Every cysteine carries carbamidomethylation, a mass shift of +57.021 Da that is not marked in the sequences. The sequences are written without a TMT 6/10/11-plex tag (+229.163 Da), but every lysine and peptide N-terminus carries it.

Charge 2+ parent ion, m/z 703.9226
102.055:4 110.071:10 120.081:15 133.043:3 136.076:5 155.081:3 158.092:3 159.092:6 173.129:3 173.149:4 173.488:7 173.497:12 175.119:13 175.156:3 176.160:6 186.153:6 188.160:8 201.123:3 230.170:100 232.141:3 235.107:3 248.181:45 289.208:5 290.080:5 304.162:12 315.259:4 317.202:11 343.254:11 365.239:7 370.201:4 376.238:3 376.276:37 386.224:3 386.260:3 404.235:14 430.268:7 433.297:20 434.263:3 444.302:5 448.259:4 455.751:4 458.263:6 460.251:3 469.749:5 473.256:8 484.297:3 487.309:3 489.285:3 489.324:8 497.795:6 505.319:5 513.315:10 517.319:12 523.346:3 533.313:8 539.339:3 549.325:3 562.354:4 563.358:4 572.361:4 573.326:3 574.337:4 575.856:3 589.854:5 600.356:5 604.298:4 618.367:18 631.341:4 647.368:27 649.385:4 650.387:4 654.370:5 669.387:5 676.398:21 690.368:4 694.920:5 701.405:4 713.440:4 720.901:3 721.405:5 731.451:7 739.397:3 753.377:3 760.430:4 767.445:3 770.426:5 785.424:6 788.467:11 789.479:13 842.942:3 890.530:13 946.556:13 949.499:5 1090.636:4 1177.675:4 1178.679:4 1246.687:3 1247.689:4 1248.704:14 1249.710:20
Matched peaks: 376.276 is y1+ | 433.297 is y2+ | 676.398 is y4+ | 789.479 is y5+ | 890.530 is y6+ | 1090.636 is y8+ | 317.202 is b1+ | 404.235 is b2+ | 517.319 is b3+ | 618.367 is b4+ | 731.451 is b5+ | 788.467 is b6+ | 386.224 is b2-H2O+ | 600.356 is b4-H2O+ | 713.440 is b5-H2O+ | 289.208 is a1+ | 376.238 is a2+ | 489.324 is a3+ | 694.920 is precursor-H2O++ | 159.092 is immonium W | 230.170 is tag ion
Sequences that fit:
#1 SSITLGWGK | secure
Monoisotopic mass: 1405.8335 Da
Precursor error: -2.0 ppm
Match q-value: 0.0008

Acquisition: Species sampled: Sus scrofa domesticus. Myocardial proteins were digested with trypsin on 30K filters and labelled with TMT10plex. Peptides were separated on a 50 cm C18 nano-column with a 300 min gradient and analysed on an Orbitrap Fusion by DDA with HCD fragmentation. The sample: strain: Large White; material: myocardial tissue. Proteolysis was carried out with trypsin. Instrument: Orbitrap Fusion (fragmentation by HCD).